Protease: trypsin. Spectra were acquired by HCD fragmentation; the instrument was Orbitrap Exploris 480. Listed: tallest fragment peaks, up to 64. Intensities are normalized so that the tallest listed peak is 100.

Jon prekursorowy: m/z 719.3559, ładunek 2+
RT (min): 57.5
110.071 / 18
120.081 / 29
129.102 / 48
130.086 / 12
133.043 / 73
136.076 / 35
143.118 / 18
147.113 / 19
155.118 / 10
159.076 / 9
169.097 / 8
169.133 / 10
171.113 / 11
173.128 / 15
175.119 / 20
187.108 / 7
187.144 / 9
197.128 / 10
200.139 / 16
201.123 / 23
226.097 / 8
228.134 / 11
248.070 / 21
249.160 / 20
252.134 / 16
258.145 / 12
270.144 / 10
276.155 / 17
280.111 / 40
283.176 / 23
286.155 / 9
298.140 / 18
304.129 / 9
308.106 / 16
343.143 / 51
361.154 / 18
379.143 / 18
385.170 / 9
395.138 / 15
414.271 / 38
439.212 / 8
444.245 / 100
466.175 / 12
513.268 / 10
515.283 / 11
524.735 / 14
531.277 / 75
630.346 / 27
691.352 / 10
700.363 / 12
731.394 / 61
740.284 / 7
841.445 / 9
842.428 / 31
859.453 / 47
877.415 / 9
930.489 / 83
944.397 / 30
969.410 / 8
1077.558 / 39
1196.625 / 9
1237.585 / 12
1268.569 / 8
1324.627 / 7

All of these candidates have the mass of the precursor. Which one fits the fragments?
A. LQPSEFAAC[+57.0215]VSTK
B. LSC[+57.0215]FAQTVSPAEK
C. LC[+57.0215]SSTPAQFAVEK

The peptide is LSC[+57.0215]FAQTVSPAEK (B).

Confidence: 0.99
Labelled peaks:
  147.113 y1
  276.155 y2
  444.245 y4
  531.277 y5
  630.346 y6
  731.394 y7
  859.453 y8
  930.489 y9
  1077.558 y10
  1237.585 y11
  1324.627 y12
  201.123 b2
  361.154 b3
  129.102 y1-H2O
  130.086 y1-NH3
  258.145 y2-H2O
  513.268 y5-H2O
  841.445 y8-H2O
  842.428 y8-NH3
  343.143 b3-H2O
  173.128 a2
  169.097 internal PA
  187.108 internal VS
  248.070 internal SC[+57.0215]
  280.111 internal C[+57.0215]F-CO
  298.140 internal PAE
  308.106 internal C[+57.0215]F
  379.143 internal C[+57.0215]FA
  385.170 internal SPAE
  395.138 internal SC[+57.0215]F
  466.175 internal SC[+57.0215]FA
  120.081 immonium F
  133.043 immonium C(cam)